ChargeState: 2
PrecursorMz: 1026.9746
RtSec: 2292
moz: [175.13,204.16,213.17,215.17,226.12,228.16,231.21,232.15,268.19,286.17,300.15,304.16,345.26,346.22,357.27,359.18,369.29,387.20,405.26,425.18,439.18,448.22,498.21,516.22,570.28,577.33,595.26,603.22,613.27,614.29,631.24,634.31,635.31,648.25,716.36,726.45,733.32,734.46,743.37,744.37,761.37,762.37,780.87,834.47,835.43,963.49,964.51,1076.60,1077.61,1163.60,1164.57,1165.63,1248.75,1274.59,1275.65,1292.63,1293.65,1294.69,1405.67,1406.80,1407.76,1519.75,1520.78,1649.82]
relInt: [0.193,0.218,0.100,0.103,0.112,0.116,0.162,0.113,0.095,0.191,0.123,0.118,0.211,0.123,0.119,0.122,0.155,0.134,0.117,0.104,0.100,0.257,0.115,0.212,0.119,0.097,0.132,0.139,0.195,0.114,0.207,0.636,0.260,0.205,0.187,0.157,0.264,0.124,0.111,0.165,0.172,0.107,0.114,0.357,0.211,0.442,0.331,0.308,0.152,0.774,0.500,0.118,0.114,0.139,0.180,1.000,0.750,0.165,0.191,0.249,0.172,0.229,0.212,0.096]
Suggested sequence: SSETENIESLETVGECLGR (confident)
Modifications: none; Monoisotopic mass: 2051.9317 Da; Mass error: +1.4 ppm; Share of listed intensity explained: 71%; Species: Mus musculus; Measured neutral mass: 2051.935 Da; Residues the ladder does not order: S1-E3, T12-V13, G18-R19
Peak labels:
y1 or b2 175.13
y2-17 215.17
y2 232.15
b3-18 286.17
b3 304.16
y3 345.26
b4-18 387.20
b4 405.26
y4 448.22
b5-18 516.22
y5 577.33
b6-17 631.24
y6 634.31
y6 isotope 635.31
b6 648.25
y7-17 716.36
y7 or a7 733.32
b7-18 743.37
b7-17 744.37
b7 761.37
b7 isotope 762.37
y8 834.47
y8 isotope 835.43
y9 963.49
y9 isotope 964.51
y10 1076.60
y10 isotope 1077.61
y11 1163.60
y11 isotope 1164.57
y12-18 1274.59
y12 1292.63
y12 isotope 1293.65
y13 1405.67
y14 1519.75
y14 isotope 1520.78

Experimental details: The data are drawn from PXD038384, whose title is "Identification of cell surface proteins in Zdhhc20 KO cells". The sample derives from Mus musculus. Digest: trypsin. Run on Orbitrap Fusion Lumos, fragmented with HCD. The fragment scans are low resolution (about ±0.5 m/z).